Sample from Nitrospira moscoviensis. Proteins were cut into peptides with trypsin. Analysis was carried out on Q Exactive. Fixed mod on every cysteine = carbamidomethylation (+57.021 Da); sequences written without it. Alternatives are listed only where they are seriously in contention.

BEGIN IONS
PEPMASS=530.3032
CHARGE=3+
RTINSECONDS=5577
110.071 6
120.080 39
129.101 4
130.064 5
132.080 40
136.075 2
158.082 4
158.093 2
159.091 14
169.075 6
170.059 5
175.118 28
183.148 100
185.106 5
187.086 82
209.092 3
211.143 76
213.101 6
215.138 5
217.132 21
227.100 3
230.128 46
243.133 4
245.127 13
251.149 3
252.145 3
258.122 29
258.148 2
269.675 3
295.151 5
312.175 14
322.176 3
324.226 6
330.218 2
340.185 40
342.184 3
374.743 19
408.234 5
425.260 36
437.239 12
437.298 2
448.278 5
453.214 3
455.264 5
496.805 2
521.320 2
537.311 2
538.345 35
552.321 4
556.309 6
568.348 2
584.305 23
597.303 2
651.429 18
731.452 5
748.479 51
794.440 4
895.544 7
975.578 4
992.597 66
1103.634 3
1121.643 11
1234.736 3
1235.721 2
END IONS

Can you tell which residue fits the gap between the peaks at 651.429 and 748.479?
The gap comes to 97.050. The residue that fits is proline (P), residue mass 97.053.

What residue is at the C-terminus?
Arginine, written R.

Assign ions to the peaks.
ion	m/z
int PL-CO	183.15
int PL	211.14
y8+	992.60
y6+	748.48
a2+	230.13
int PLE	340.19
imm(F)	120.08
y3+	425.26
y4+	538.35
b2+	258.12
y1+	175.12
int PLEPF	584.31
int PF-CO	217.13
y6++	374.74
y5+	651.43
imm(W)	159.09
y2+	312.18
int PF	245.13
int PLEP	437.24
y9+	1121.64
y7+	895.54
imm(H)	110.07
int PLI	324.23
y6-NH3+	731.45
y2-NH3+	295.15
y7++	448.28
int PFPL	455.26
int LE-CO	215.14
y3-NH3+	408.23
int LE	243.13
y8-NH3+	975.58
y9-H2O++	552.32
int LH	251.15
y10+	1234.74
int EP-H2O	209.09
int EP	227.10
y4++	269.68
int PLE-H2O	322.18
y9-H2O+	1103.63
y4-NH3+	521.32
int PFPLI	568.35
y8++	496.81
b5+	597.30
y1-NH3+	158.09

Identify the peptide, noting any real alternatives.
AWPLEPFPLILHR, 98%

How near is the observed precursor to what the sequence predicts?
Calculated m/z 530.3048 implies an error of -3.0 ppm.

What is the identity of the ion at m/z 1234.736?
mz=1234.736; ion=y10+; description=the last 10 residues (LEPFPLILHR), charge 1+

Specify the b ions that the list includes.
b2 and b5.